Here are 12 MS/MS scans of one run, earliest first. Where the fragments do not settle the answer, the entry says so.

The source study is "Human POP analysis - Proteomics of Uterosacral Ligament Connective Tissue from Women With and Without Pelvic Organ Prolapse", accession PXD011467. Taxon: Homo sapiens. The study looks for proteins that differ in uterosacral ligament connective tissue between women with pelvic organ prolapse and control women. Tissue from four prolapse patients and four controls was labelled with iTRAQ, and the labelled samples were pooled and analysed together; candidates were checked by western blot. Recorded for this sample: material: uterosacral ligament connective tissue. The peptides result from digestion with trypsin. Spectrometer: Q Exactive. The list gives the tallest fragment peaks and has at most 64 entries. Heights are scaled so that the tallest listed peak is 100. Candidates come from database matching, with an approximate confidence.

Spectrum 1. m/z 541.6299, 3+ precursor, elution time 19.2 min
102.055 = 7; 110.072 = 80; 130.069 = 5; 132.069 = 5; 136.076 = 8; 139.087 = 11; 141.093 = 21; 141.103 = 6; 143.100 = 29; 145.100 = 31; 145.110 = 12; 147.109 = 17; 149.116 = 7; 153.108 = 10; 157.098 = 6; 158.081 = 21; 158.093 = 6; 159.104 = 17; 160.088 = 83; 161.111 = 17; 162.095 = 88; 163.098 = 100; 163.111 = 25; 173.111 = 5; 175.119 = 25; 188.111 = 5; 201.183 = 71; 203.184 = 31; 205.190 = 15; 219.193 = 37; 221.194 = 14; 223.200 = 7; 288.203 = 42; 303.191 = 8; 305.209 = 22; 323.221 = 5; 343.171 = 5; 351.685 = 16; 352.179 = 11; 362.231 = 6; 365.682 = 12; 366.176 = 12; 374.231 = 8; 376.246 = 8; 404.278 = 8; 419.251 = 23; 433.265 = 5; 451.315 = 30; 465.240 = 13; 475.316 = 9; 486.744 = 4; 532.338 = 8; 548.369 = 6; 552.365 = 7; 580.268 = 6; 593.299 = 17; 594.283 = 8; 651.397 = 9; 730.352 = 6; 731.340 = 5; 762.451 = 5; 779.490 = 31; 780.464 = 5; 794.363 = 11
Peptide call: unknown
Observed mass: 1621.868 Da

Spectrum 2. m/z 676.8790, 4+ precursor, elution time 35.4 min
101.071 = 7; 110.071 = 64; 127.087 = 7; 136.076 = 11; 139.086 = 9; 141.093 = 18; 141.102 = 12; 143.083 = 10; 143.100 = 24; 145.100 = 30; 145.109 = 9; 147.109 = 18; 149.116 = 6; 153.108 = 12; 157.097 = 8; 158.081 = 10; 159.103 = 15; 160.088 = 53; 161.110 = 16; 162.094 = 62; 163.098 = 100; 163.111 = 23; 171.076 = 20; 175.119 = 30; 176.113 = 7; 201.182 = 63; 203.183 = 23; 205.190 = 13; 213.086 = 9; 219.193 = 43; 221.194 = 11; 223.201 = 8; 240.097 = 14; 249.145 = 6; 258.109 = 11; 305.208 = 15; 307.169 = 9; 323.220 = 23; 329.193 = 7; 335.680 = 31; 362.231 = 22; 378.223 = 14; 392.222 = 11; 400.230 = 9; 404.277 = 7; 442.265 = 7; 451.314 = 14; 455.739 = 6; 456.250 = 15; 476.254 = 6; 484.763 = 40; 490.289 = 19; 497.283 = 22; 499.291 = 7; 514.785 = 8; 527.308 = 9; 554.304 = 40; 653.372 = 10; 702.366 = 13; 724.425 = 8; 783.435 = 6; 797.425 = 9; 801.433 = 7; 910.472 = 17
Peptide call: [iTRAQ8plex]-GQPDVVVK[iTRAQ8plex]EDEEYK[iTRAQ8plex]R at M+1 [0.60]; other [0.40]
Observed mass: 2703.487 Da (M+1 peak)
Fragment matches: 175.119 y1, 514.785 y5^2+, 554.304 y13^4+, 362.231 b1, 490.289 b2, 702.366 b4, 801.433 b5, 101.071 immonium Q, 136.076 immonium Y, 305.208 whole tag

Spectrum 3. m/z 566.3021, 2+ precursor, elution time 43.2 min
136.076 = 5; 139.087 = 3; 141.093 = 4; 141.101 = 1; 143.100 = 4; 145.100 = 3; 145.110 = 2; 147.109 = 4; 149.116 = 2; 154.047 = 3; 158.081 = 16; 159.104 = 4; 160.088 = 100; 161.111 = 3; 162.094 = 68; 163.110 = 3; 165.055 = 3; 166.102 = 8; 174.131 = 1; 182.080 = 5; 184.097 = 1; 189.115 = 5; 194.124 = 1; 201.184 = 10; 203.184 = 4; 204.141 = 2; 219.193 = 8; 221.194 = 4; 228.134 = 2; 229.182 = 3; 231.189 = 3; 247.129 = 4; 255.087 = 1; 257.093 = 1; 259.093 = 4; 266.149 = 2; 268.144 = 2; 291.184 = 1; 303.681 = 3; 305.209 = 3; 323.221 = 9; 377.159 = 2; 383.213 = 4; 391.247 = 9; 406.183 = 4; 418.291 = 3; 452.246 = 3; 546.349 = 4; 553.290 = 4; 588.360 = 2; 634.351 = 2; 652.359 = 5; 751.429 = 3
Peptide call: [iTRAQ8plex]-M[Oxidation]TVVQAY [0.70]; other [0.30]
Observed mass: 1130.590 Da
Fragment matches: 182.080 y1, 452.246 b1, 553.290 b2, 652.359 b3, 751.429 b4, 588.360 b3-CH4SO, 634.351 b3-H2O, 136.076 immonium Y, 305.209 whole tag

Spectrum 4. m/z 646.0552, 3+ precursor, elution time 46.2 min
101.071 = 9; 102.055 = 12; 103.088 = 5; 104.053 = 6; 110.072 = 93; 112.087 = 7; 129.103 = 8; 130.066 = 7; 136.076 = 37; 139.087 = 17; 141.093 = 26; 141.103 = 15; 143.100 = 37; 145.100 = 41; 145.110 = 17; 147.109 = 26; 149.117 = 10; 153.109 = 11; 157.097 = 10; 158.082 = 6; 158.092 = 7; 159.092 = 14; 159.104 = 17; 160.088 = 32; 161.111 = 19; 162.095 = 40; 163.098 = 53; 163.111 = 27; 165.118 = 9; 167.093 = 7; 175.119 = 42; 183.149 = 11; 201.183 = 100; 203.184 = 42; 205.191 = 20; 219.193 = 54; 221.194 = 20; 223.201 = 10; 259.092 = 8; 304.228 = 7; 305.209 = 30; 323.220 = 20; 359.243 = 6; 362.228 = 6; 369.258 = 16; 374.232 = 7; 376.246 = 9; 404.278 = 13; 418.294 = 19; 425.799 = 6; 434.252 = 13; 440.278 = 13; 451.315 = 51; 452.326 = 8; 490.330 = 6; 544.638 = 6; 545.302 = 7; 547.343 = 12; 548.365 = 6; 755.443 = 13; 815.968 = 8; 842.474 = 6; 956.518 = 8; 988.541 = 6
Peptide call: [iTRAQ8plex]-K[iTRAQ8plex]LENSPLGEALR at M+1 [0.90]
Modifications: an iTRAQ 8-plex tag on the N-terminus and an iTRAQ 8-plex tag on K1; Bonds covered: 8 of 11; Organism: Homo sapiens; Observed mass: 1935.144 Da (M+1 peak)
Fragment matches: 175.119 y1, 359.243 y3, 545.302 y5, 755.443 y7, 842.474 y8, 956.518 y9, 369.258 b1^2+, 425.799 b2^2+, 490.330 b3^2+, 547.343 b4^2+, 158.092 y1-NH3, 815.968 b10-NH3^2+, 102.055 immonium E, 112.087 immonium R-NH3

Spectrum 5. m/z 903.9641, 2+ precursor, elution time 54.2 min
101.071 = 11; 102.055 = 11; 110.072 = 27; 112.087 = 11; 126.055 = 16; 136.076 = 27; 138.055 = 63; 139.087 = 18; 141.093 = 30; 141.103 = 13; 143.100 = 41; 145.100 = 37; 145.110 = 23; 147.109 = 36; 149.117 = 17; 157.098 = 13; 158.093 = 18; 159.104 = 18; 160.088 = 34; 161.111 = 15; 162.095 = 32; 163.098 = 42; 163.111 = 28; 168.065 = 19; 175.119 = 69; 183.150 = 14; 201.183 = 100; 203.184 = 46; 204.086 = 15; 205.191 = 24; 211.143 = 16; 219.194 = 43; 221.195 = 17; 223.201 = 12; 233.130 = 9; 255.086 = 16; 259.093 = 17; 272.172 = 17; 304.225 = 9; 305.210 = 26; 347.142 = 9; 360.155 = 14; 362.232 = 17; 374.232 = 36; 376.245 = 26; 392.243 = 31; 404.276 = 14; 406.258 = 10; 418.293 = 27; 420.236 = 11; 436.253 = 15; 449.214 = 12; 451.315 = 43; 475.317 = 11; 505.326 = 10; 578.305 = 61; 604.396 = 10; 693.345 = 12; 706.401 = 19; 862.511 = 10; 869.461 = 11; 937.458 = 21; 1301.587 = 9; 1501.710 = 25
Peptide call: [iTRAQ8plex]-SLSNYPFDFQGAR at M+1 [0.99]
Modifications: an iTRAQ 8-plex tag on the N-terminus; Bonds covered: 7 of 12; Organism: Homo sapiens; Observed mass: 1805.914 Da (M+1 peak)
Fragment matches: 175.119 y1, 578.305 y5, 693.345 y6, 937.458 y8, 1301.587 y11, 392.243 b1, 505.326 b2, 706.401 b4, 869.461 b5, 158.093 y1-NH3, 101.071 immonium Q, 112.087 immonium R-NH3, 136.076 immonium Y, 305.210 whole tag

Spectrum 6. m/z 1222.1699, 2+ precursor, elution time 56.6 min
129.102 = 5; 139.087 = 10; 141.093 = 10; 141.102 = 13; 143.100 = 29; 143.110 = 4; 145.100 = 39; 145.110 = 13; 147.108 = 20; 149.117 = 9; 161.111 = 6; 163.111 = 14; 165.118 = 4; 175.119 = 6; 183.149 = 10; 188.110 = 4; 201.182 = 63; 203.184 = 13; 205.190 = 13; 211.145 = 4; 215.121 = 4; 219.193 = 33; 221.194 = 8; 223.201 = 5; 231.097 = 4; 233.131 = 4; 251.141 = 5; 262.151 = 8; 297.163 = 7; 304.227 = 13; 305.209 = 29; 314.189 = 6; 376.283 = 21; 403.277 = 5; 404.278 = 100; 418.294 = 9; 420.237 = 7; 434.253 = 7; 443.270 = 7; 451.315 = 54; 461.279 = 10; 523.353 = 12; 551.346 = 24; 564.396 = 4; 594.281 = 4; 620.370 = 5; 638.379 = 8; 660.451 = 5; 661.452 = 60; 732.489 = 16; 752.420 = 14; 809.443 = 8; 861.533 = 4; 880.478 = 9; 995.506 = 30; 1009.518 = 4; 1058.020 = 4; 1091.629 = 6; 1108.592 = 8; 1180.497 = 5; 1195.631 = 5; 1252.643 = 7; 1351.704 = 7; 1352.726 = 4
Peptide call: [iTRAQ8plex]-VFSNGADLSGVTEEAPLK[iTRAQ8plex] at M+1 [0.99]
Modifications: an iTRAQ 8-plex tag on the N-terminus and an iTRAQ 8-plex tag on K18; Bonds covered: 16 of 17; Organism: Homo sapiens; Observed mass: 2442.325 Da (M+1 peak)
Fragment matches: 451.315 y1, 564.396 y2, 661.452 y3, 732.489 y4, 861.533 y5, 1091.629 y7, 404.278 b1, 551.346 b2, 638.379 b3, 752.420 b4, 809.443 b5, 880.478 b6, 995.506 b7, 1108.592 b8, 1195.631 b9, 1252.643 b10, 1351.704 b11, 620.370 b3-H2O, 376.283 a1, 523.353 a2, 183.149 int PL-CO, 211.145 int PL, 231.097 int TE, 305.209 whole tag

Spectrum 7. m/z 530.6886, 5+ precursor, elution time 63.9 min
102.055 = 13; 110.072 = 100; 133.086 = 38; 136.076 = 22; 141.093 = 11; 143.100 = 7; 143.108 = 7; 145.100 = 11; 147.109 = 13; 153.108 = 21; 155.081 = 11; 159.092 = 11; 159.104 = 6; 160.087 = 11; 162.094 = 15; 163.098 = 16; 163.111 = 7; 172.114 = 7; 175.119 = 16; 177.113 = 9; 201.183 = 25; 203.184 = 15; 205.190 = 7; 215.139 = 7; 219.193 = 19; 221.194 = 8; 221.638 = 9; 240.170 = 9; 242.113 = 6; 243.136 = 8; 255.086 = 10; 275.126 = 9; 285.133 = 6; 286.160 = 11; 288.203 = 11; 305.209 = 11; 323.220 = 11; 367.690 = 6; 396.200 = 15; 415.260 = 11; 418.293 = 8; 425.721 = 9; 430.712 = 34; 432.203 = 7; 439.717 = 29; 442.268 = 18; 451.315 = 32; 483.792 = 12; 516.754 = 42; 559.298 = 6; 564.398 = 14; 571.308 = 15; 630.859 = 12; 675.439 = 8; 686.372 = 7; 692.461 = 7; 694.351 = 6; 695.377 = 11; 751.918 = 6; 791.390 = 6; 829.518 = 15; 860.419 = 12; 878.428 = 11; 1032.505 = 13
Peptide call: [iTRAQ8plex]-HEYGSPGILEFFHHQLK[iTRAQ8plex] at M+2 [0.99]
Modifications: an iTRAQ 8-plex tag on the N-terminus and an iTRAQ 8-plex tag on K17; Bonds covered: 14 of 16; Observed mass: 2648.407 Da (M+2 peak)
Fragment matches: 451.315 y1, 564.398 y2, 692.461 y3, 829.518 y4, 415.260 y4^2+, 483.792 y5^2+, 630.859 y7^2+, 695.377 y8^2+, 751.918 y9^2+, 442.268 b1, 221.638 b1^2+, 571.308 b2, 286.160 b2^2+, 367.690 b3^2+, 791.390 b4, 396.200 b4^2+, 878.428 b5, 439.717 b5^2+, 1032.505 b7, 516.754 b7^2+, 694.351 b10^2+, 675.439 y3-NH3, 686.372 y8-H2O^2+, 860.419 b5-H2O, 430.712 b5-H2O^2+, 155.081 int PG, 242.113 int GSP, 285.133 int FH, 432.203 int FFH, 102.055 immonium E, 110.072 immonium H, 136.076 immonium Y, 305.209 whole tag

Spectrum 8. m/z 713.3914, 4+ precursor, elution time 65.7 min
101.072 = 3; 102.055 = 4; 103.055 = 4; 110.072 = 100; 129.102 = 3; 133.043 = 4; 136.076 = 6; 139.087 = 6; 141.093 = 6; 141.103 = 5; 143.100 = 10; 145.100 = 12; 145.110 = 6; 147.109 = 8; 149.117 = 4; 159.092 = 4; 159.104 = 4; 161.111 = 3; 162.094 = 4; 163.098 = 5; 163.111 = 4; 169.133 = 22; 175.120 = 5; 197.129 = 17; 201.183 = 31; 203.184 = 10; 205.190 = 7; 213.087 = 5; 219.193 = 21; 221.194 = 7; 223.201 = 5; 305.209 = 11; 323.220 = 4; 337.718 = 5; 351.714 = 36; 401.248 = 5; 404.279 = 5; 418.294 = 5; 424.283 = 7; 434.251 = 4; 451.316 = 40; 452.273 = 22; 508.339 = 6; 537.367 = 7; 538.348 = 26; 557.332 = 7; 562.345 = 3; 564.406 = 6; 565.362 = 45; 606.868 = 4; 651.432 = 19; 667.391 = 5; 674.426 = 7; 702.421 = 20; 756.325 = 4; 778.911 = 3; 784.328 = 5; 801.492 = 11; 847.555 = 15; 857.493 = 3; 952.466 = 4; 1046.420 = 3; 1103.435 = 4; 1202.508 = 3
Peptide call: [iTRAQ8plex]-FLHVPDTFEGHFDGVPVISK[iTRAQ8plex] at M+1 [0.90]
Modifications: an iTRAQ 8-plex tag on the N-terminus and an iTRAQ 8-plex tag on K20; Bonds covered: 8 of 19; Organism: Homo sapiens; Observed mass: 2849.536 Da (M+1 peak)
Fragment matches: 451.316 y1, 538.348 y2, 651.432 y3, 847.555 y5, 424.283 y5^2+, 565.362 b2, 702.421 b3, 351.714 b3^2+, 801.492 b4, 401.248 b4^2+, 952.466 b14^2+, 537.367 a2, 674.426 a3, 169.133 int VP-CO, 197.129 int VP, 213.087 int PD, 102.055 immonium E, 110.072 immonium H, 305.209 whole tag

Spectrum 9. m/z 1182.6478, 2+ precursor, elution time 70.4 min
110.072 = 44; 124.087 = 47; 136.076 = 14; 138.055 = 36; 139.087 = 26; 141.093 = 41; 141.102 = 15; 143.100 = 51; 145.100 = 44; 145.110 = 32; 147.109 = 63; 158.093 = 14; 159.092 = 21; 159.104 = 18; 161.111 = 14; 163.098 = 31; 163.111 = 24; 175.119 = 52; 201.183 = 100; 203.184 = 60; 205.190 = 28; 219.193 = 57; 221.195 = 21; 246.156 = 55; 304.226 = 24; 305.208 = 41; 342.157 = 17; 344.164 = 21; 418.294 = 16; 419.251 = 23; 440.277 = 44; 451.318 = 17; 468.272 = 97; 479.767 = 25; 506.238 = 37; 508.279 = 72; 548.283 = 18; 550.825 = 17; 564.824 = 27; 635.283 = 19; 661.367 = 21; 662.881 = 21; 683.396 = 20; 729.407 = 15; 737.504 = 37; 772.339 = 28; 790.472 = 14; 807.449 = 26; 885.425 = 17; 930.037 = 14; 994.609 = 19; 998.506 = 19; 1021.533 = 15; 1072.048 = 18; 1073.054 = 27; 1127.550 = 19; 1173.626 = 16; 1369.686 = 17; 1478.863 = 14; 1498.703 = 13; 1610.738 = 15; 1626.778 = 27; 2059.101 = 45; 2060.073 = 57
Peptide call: [iTRAQ8plex]-K[iTRAQ8plex]QELEEILHEMEAR at M+1 [0.99]
Modifications: an iTRAQ 8-plex tag on the N-terminus and an iTRAQ 8-plex tag on K1; Bonds covered: 11 of 13; Organism: Homo sapiens; Observed mass: 2363.281 Da (M+1 peak)
Fragment matches: 175.119 y1, 246.156 y2, 506.238 y4, 635.283 y5, 772.339 y6, 885.425 y7, 998.506 y8, 1127.550 y9, 1369.686 y11, 1498.703 y12, 1626.778 y13, 737.504 b1, 994.609 b3, 1478.863 b7, 158.093 y1-NH3, 1173.626 prec-NH3^2+, 110.072 immonium H

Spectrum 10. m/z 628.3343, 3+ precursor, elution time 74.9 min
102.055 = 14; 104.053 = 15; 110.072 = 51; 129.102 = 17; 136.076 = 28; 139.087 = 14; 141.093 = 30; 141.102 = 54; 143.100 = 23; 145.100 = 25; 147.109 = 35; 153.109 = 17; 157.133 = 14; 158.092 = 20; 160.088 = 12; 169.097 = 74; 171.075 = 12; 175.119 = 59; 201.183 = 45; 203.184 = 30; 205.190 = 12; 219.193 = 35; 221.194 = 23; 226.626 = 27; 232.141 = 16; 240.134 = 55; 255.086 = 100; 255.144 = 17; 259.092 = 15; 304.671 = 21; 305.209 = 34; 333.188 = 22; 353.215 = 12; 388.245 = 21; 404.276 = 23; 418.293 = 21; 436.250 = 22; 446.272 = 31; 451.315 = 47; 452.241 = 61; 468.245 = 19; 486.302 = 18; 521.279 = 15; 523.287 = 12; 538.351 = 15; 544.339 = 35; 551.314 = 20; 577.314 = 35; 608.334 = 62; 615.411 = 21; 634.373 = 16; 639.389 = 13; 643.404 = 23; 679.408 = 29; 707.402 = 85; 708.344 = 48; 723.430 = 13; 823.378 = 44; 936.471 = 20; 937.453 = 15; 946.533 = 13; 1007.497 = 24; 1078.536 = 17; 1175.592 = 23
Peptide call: [iTRAQ8plex]-M[Oxidation]VGVPAALDMMLTGR at M+1 [0.99]
Modifications: an iTRAQ 8-plex tag on the N-terminus and oxidation on M1; Bonds covered: 14 of 14; Organism: Homo sapiens; Observed mass: 1881.981 Da (M+1 peak)
Fragment matches: 175.119 y1, 232.141 y2, 333.188 y3, 446.272 y4, 577.314 y5, 708.344 y6, 823.378 y7, 936.471 y8, 1007.497 y9, 1078.536 y10, 1175.592 y11, 452.241 b1, 551.314 b2, 608.334 b3, 707.402 b4, 946.533 b7, 158.092 y1-NH3, 544.339 b3-CH4SO, 643.404 b4-CH4SO, 679.408 a4, 240.134 int PAA, 353.215 int VGVP, 468.245 int PAALD, 104.053 immonium M

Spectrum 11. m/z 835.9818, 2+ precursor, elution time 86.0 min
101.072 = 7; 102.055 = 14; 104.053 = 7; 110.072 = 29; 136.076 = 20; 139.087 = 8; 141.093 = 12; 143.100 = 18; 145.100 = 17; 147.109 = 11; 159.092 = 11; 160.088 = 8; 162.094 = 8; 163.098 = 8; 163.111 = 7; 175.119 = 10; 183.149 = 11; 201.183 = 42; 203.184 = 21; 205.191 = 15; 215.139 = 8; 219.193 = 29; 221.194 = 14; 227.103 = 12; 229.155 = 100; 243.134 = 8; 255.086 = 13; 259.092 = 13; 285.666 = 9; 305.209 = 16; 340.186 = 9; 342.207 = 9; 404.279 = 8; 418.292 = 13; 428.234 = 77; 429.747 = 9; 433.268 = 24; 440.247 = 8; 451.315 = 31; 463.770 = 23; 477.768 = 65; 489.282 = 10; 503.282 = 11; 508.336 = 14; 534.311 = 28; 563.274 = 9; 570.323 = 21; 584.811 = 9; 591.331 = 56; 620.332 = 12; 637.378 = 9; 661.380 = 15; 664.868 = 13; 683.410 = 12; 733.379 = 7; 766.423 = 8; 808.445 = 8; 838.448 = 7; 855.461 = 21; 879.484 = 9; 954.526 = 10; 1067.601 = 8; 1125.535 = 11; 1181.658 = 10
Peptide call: [iTRAQ8plex]-QHLGDVLNFLPL at M+1 [0.99]
Modifications: an iTRAQ 8-plex tag on the N-terminus; Bonds covered: 9 of 11; Organism: Homo sapiens; Observed mass: 1669.949 Da (M+1 peak)
Fragment matches: 229.155 y2, 433.268 b1, 570.323 b2, 683.410 b3, 855.461 b5, 954.526 b6, 477.768 b6^2+, 1067.601 b7, 534.311 b7^2+, 1181.658 b8, 591.331 b8^2+, 664.868 b9^2+, 838.448 b5-NH3, 101.072 immonium Q, 110.072 immonium H, 305.209 whole tag

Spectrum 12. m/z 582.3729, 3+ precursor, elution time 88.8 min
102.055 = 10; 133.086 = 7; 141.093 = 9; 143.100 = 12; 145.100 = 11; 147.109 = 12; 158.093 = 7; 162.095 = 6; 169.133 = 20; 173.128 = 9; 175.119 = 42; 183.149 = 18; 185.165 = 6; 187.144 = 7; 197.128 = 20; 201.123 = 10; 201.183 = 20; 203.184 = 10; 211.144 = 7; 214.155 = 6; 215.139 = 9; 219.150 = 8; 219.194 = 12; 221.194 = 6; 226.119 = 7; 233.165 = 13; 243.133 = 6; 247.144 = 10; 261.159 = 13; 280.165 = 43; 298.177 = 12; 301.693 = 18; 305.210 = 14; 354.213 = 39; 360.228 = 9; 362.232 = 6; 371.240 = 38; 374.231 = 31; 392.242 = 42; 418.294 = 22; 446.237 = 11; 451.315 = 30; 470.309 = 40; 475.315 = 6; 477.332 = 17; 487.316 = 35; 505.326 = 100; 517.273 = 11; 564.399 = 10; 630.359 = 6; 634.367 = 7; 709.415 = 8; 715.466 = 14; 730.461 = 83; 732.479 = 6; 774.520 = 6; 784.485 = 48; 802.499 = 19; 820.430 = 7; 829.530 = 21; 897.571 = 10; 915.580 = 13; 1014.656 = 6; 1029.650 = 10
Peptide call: [iTRAQ8plex]-SLPISLVFLVPVR at M+1 [0.99]
Modifications: an iTRAQ 8-plex tag on the N-terminus; Bonds covered: 9 of 12; Organism: Homo sapiens; Observed mass: 1744.097 Da (M+1 peak)
Fragment matches: 175.119 y1, 371.240 y3, 470.309 y4, 730.461 y6, 829.530 y7, 1029.650 y9, 392.242 b1, 505.326 b2, 715.466 b4, 802.499 b5, 915.580 b6, 1014.656 b7, 158.093 y1-NH3, 354.213 y3-NH3, 487.316 b2-H2O, 784.485 b5-H2O, 897.571 b6-H2O, 477.332 a2, 169.133 int VP-CO, 173.128 int IS-CO, 183.149 int LP-CO, 197.128 int VP, 201.123 int IS, 211.144 int LP, 219.150 int VF-CO, 233.165 int FL-CO, 247.144 int VF, 261.159 int FL, 280.165 int PIS-H2O, 298.177 int PIS, 360.228 int LVF